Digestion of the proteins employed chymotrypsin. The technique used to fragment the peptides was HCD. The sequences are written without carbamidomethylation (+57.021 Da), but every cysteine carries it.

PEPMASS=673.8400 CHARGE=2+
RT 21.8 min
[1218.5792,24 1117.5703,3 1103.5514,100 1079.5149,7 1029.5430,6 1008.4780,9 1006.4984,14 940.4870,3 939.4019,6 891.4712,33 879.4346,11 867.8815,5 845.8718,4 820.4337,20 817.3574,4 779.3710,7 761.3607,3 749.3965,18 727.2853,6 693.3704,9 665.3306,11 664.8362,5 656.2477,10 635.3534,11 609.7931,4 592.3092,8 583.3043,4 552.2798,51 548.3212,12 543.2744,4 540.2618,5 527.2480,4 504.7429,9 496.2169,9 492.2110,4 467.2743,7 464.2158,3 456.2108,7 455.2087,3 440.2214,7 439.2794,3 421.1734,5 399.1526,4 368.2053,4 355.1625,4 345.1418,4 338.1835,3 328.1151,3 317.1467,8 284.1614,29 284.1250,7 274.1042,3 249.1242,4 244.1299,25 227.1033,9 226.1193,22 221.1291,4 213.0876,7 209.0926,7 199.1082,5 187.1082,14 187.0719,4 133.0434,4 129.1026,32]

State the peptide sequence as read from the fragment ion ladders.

The precursor at m/z 673.8400, charge 2+, has a neutral mass of 1345.665 Da.

y series, read from the C-terminus, starting from water plus a proton (19.018):
y2 338.1835: +319.1657 = a gap consistent with R + Y
y4 548.3212: +210.1377 = a gap consistent with L/I + P
y5 635.3534: +87.0322 = S
y6 749.3965: +114.0431 = N
y7 820.4337: +71.0372 = A
y8 891.4712: +71.0375 = A
y9 1006.4984: +115.0272 = D
y10 1103.5514: +97.0530 = P
y11 1218.5792: +115.0278 = D
From the last y ion up to MH+: 128.09 = K

Starting from a proton (1.007), the b series reads from the N-terminus:
b2 244.1299: +243.1226 = a gap consistent with D + K, or R + S
b4 456.2108: +212.0809 = a gap consistent with D + P
b5 527.2480: +71.0372 = A

Putting the steps together: KDPDAANS[gap 210.1377][gap 319.1657]. This is not a full sequence.

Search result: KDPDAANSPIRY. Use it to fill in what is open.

The gap of 210.1377 is PI, calculated 210.137.
The gap of 319.1657 is RY, calculated 319.164.
Peptide mass: 1345.663 Da (calculated).

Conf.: confident, 99%
Peak labels: y2 = 338.1835, y4 = 548.3212, y5 = 635.3534, y6 = 749.3965, y7 = 820.4337, y8 = 891.4712, y9 = 1006.4984, y10 = 1103.5514, y10++ = 552.2798, y11 = 1218.5792, y11++ = 609.7931, b2 = 244.1299, b4 = 456.2108, b5 = 527.2480, b11++ = 583.3043, y10-H2O++ = 543.2744, b2-H2O = 226.1193, b2-NH3 = 227.1033, parent-H2O++ = 664.8362, parent-NH3++ = 665.3306, internal-DA = 187.0719, internal-DP = 213.0876, internal-PDA = 284.1250, internal-DPD = 328.1151, internal-PDAA = 355.1625, internal-DPDA = 399.1526